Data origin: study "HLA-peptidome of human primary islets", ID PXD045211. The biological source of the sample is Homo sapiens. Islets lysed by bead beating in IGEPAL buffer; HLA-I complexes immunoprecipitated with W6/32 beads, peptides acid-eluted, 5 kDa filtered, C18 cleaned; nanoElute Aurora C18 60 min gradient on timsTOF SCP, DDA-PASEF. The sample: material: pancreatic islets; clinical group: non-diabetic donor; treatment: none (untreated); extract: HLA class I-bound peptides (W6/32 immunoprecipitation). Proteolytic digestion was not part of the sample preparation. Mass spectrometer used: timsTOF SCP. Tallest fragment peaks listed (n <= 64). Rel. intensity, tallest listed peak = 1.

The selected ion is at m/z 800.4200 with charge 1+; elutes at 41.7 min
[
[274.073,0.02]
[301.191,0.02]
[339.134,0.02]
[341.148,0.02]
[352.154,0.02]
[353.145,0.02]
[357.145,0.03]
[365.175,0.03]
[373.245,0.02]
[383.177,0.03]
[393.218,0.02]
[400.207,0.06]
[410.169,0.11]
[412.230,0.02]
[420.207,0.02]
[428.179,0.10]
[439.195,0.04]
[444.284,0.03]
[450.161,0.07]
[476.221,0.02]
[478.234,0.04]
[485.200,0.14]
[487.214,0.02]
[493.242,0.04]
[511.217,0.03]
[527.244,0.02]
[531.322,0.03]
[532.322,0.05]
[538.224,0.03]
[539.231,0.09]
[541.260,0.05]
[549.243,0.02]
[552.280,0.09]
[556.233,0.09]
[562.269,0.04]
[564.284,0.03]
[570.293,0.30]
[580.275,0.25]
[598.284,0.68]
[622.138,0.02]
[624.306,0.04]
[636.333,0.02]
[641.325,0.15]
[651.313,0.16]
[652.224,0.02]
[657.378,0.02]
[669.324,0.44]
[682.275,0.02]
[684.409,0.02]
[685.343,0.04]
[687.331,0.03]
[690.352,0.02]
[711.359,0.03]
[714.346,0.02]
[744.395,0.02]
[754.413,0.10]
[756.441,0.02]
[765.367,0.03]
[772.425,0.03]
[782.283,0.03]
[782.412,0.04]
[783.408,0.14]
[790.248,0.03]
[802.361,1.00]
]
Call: GPDSAGIAL
Posterior probability: 85%
Runners-up: DGPSAQIL, 10%
Modified residues: none; Matched intensity: 48%; Species: Homo sapiens; Precursor neutral mass: 799.413 Da
Ions assigned, assuming the first: 339.134 b4-H2O, 357.145 b4, 373.245 y4, 410.169 b5-H2O, 428.179 b5, 444.284 y5, 485.200 b6, 531.322 y6, 541.260 int. PDSAGI, 570.293 a7, 580.275 b7-H2O, 598.284 b7, 641.325 a8, 651.313 b8-H2O, 669.324 b8, 782.412 p-H2O